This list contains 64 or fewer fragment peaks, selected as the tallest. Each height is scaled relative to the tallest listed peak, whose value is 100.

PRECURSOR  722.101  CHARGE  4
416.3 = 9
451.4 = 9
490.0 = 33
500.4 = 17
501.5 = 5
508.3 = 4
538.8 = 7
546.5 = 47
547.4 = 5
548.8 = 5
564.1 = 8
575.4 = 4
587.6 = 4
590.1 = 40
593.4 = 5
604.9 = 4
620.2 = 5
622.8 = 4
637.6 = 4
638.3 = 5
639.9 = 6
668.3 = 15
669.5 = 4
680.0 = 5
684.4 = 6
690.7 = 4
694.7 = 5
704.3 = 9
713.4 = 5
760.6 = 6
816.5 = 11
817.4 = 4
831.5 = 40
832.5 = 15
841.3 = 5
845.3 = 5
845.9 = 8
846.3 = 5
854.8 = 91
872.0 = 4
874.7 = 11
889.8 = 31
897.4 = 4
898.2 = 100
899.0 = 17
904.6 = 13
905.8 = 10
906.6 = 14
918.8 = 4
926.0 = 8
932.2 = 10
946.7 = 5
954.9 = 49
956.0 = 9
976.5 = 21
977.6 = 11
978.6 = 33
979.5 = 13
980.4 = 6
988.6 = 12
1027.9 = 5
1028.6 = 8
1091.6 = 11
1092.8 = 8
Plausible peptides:
#1 (+304.21)-YAEYFISPMLQYVC(+57.02)DNSPEVR (confidence 99%)
Calculated monoisotopic mass: 2884.3736 Da; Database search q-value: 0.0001; Source protein: Importin-5 (Ipo5, Q8BKC5); Protein positions: 902-922; Taxon: Mus musculus
Fragment ions:
500.4,y4
816.5,y7
976.5,y8
854.8,y14++
898.2,y15++
954.9,y16++
668.3,b3
831.5,b4
416.3,b4++
978.6,b5
490.0,b5++
1091.6,b6
546.5,b6++
590.1,b7++
760.6,b10++
501.5,y4 M+1
669.5,b3 M+1
817.4,y7 M+1
832.5,b4 M+1
977.6,y8 M+1
979.5,b5 M+1
1092.8,b6 M+1

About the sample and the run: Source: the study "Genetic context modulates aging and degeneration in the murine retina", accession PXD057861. Sample from Mus musculus. Protease for the digest: trypsin. Fragmentation by CID; spectra measured on Orbitrap Eclipse. Fragment tolerance: 0.5 m/z.